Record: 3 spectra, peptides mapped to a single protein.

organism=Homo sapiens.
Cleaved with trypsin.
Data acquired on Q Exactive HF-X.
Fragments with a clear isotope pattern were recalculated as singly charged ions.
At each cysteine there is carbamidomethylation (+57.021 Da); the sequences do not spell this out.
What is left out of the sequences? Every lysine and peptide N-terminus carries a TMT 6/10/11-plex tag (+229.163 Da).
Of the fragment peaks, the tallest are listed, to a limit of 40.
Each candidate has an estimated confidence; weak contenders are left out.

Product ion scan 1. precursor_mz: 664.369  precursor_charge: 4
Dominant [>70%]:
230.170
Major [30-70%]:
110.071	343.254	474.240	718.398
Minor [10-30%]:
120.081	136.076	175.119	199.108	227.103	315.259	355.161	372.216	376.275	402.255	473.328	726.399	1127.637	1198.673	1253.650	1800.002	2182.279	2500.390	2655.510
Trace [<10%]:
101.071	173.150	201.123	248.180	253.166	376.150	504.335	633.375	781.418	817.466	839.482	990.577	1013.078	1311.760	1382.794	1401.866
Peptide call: LPYDVTPEQALAHEEVKTR (secure, 99%)
Peak identities: 175.119 y1 | 990.577 y6 | 1127.637 y7 | 1198.673 y8 | 1311.760 y9 | 1382.794 y10 | 343.254 b1 | 718.398 b4 | 817.466 b5 | 315.259 a1 | 355.161 internal-PEQ | 376.150 internal-PYD | 101.071 Imm-Q | 110.071 Imm-H | 136.076 Imm-Y | 230.170 tag ion

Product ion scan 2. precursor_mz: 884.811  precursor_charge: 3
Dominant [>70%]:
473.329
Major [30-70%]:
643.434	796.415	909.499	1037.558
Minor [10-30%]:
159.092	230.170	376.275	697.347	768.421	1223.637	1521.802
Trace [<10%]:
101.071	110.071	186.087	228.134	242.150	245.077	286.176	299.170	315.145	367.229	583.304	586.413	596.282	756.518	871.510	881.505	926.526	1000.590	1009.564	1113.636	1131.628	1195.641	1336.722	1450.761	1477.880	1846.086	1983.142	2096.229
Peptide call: HTDNVIQWLNAMDEIGLPK (secure, 99%)
Peak identities: 376.275 y1 | 473.329 y2 | 586.413 y3 | 643.434 y4 | 756.518 y5 | 1000.590 y7 | 1131.628 y8 | 367.229 b1 | 583.304 b3 | 697.347 b4 | 796.415 b5 | 909.499 b6 | 1037.558 b7 | 1223.637 b8 | 1336.722 b9 | 1450.761 b10 | 1521.802 b11 | 768.421 a5 | 881.505 a6 | 1009.564 a7 | 1195.641 a8 | 186.087 internal-NA | 228.134 internal-LN | 242.150 internal-IQ | 245.077 internal-DE | 299.170 internal-LNA | 315.145 internal-QW | 101.071 Imm-Q | 110.071 Imm-H | 159.092 Imm-W | 230.170 tag ion

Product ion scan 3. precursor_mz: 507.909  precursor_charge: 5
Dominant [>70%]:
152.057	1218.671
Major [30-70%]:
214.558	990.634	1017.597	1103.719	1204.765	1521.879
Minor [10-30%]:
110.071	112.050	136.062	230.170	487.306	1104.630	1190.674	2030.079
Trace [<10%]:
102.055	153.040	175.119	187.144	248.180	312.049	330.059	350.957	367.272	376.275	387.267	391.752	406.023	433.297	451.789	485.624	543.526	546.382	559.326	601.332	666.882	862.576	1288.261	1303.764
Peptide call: SVKEDSNLTLQEKK (secure, 99%)
Peak identities: 376.275 y1 | 367.272 y2²⁺ | 862.576 y3 | 990.634 y4 | 1103.719 y5 | 1204.765 y6 | 387.267 b3²⁺ | 451.789 b4²⁺ | 1017.597 b5 | 1104.630 b6 | 1218.671 b7 | 487.306 y4-NH3²⁺ | 601.332 b7-NH3²⁺ | 1190.674 a7 | 102.055 Imm-E | 230.170 tag ion

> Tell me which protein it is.
Ras GTPase-activating-like protein IQGAP1 (IQGAP1, P46940).